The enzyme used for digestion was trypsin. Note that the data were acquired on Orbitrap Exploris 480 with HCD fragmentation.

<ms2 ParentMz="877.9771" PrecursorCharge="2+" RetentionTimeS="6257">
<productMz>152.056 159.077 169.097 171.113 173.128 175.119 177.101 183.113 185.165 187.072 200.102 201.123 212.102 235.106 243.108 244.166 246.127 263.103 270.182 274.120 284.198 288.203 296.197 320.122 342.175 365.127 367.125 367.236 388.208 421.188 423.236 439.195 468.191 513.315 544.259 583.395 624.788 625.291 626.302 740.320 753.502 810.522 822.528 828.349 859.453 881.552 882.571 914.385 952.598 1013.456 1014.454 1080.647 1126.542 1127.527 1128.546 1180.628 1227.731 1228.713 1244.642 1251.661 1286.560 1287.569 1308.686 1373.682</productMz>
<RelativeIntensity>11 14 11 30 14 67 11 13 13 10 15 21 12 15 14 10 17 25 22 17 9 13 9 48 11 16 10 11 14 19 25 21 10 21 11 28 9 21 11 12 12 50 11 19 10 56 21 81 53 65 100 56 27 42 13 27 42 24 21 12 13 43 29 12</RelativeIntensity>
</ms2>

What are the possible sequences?
ADVNQFQAAGGLPVVIR
ID confidence: firm, 99%

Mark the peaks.
175.12 [y1], 288.20 [y2], 583.40 [y5], 753.50 [y7], 810.52 [y8], 881.55 [y9], 952.60 [y10], 1080.65 [y11], 1227.73 [y12], 187.07 [b2], 159.08 [a2], 200.10 [internal AAG], 296.20 [internal PVV], 367.24 [internal GLPV]
Looks chimeric with: FDGFC[+57.0215]IVSSDSDFTR (2+), giving 263.10 [b2], 320.12 [b3], 423.24 [y3], 740.32 [y6], 914.39 [y8], 1013.46 [y9], 1126.54 [y10]